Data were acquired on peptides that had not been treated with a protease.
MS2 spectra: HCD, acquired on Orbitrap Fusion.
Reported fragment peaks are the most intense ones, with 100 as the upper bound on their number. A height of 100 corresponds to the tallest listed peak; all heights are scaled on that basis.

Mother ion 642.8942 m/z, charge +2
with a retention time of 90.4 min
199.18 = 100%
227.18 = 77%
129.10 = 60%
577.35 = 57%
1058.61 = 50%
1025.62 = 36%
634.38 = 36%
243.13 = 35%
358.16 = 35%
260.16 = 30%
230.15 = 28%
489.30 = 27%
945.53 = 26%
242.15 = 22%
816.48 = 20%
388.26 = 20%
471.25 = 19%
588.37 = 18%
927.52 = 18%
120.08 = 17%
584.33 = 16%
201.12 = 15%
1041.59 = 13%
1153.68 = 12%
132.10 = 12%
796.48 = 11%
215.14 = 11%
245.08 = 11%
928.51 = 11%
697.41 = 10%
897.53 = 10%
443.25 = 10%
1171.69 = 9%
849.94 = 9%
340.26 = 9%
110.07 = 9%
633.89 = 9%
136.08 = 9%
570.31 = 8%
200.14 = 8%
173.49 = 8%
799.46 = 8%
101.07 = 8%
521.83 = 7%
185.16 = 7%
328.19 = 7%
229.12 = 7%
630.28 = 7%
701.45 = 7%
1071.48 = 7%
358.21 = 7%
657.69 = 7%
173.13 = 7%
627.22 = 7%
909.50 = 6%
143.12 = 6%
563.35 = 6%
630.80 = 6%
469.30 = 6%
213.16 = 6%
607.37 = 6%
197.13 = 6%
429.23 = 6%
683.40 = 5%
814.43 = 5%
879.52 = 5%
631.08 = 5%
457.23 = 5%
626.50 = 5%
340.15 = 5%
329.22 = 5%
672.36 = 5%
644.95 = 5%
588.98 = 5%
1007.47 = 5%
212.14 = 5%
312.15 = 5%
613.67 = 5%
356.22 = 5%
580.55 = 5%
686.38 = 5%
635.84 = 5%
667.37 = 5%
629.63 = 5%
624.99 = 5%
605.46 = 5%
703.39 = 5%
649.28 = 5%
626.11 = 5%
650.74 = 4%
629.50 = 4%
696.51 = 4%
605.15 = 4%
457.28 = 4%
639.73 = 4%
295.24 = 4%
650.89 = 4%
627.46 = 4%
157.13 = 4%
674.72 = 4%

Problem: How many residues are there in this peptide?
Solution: 11 residues.

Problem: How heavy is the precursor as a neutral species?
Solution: The calculation (m/z − 1.00728) × 2 returns 1283.774 Da.

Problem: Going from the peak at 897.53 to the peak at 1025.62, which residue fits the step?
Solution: The difference is 128.09, which corresponds to lysine (K), residue mass 128.09.

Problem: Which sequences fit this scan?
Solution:
* ILLEDIVTKQL (99%)

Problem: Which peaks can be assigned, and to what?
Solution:
ion	m/z
Q immonium	101.07
y1	132.10
internal-VT-CO	173.13
internal-IV-CO	185.16
a2	199.18
internal-VT	201.12
internal-TK-H2O	212.14
internal-IV	213.16
b2	227.18
internal-DI	229.12
internal-TK	230.15
y2-H2O	242.15
y2-NH3	243.13
internal-ED	245.08
y2	260.16
internal-DIV	328.19
internal-VTK	329.22
internal-LED-H2O	340.15
b3	340.26
internal-LLE	356.22
internal-LED	358.16
internal-TKQ	358.21
y3	388.26
internal-DIVT	429.23
internal-EDIV	457.23
internal-VTKQ	457.28
b4	469.30
internal-LLED	471.25
y4	489.30
b10^2+	577.35
b5	584.33
y5	588.37
parent-H2O^2+	633.89
parent-NH3^2+	634.38
b6	697.41
y6	701.45
b7	796.48
y7-NH3	799.46
y7	816.48
b8-H2O	879.52
b8	897.53
y8-H2O	927.52
y8-NH3	928.51
y8	945.53
b9	1025.62
y9-NH3	1041.59
y9	1058.61
b10	1153.68
y10	1171.69

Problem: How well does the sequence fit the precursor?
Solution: The expected m/z is 642.8923, making the error +3.0 ppm.

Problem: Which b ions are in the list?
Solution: b2, b3, b4, b5, b6, b7, b8, b9 and b10.

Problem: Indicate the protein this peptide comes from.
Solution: Huntingtin (HTT, P42858), residues 1750 to 1760.

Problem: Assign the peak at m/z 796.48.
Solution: m/z 796.48 represents b7, namely the first 7 residues (ILLEDIV), charge 1+.